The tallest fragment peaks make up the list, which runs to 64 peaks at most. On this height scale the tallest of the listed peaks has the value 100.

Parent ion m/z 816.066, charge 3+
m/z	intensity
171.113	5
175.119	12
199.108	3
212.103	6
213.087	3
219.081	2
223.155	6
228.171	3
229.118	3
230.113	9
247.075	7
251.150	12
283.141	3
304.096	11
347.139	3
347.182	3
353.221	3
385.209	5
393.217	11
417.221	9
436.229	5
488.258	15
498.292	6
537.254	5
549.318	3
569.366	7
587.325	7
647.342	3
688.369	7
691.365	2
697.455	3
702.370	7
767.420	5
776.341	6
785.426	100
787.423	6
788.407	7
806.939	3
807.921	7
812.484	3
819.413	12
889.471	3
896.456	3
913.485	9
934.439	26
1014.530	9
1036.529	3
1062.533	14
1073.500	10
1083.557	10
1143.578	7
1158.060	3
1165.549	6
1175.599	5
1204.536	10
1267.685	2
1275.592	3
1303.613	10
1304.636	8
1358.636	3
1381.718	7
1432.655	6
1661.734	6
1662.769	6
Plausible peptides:
1. MN[Deamidated]GATSGRPTVMVETQPTVAGQGR (confidence 0.98)
Theoretical neutral mass: 2445.1740 Da
Bond coverage: 15 of 23
Precursor neutral mass: 2445.176 Da
Residues the ladder does not order: M1-N2, T5-R8, P9-V11, G21-G23
Explained peaks:
y8 785.426
y5 488.258
y1 175.119
y8++ 393.217
b3 304.096
b11 1073.500
b12 1204.536
b13 1303.613
y9 913.485
y4 417.221
y10 1014.530
internal TQ 230.113
y11 1143.578
y7 688.369
y6 587.325
b2 247.075
internal TQ-H2O 212.103
b8 776.341
b14 1432.655
b11++ 537.254
y8-H2O 767.420
internal VA 171.113
internal VE 229.118
y20++ 1036.529
internal PT 199.108
y9-NH3 896.456
a2 219.081

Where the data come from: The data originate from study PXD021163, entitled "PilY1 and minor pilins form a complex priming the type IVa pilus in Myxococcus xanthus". Source organism: Myxococcus xanthus DK 1622. The sample: strain: DK1622 derivative. The peptides result from digestion with trypsin. The mass spectrometer used for acquisition was Q Exactive.